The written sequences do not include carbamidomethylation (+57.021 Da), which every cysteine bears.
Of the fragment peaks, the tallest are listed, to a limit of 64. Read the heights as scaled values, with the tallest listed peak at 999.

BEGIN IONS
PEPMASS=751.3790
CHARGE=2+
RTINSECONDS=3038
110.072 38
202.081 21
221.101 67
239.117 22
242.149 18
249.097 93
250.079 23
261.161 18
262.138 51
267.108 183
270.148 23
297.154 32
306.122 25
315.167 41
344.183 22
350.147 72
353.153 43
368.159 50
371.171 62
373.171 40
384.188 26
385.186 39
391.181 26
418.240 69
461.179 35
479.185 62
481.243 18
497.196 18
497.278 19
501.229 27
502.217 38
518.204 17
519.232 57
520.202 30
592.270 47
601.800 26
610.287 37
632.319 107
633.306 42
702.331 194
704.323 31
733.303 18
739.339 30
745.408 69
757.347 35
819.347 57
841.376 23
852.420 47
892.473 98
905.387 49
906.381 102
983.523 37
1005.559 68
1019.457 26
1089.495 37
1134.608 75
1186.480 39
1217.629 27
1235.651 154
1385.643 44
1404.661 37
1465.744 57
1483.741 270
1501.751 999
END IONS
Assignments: 110.07 is Imm-H, 239.12 is a2, 249.10 is b2-H2O, 262.14 is y2, 267.11 is b2, 344.18 is TEL internal, 350.15 is b3-H2O, 368.16 is b3, 373.17 is y3-H2O, 391.18 is y3, 479.19 is b4-H2O, 481.24 is HTEL internal, 497.20 is b4, 501.23 is y4-H2O, 502.22 is y4-NH3, 519.23 is y4, 592.27 is b5-H2O, 610.29 is b5, 632.32 is y5, 739.34 is b6-H2O, 745.41 is y6, 757.35 is b6, 852.42 is b7-H2O, 892.47 is y7, 983.52 is b8, 1005.56 is y8, 1134.61 is y9, 1217.63 is y10-H2O, 1235.65 is y10, 1501.75 is precursor
Assignment: EHTELFLLQEDK
Probability: 99%
Other possibilities: none
Chemical formula: C67H104N16O23; Calculated mass: 1500.7460 Da; Mass error: -1.7 ppm; Intensity explained: 61%; Cleavages seen: 9 of 11; Neutral mass: 1500.743 Da; Order not fixed by the main ion series: E1-H2, D11-K12

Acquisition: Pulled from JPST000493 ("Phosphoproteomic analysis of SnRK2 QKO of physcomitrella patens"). Recorded for this sample: organism: Physcomitrella patens. Peptides were produced with trypsin as the protease. Instrument: TripleTOF 5600.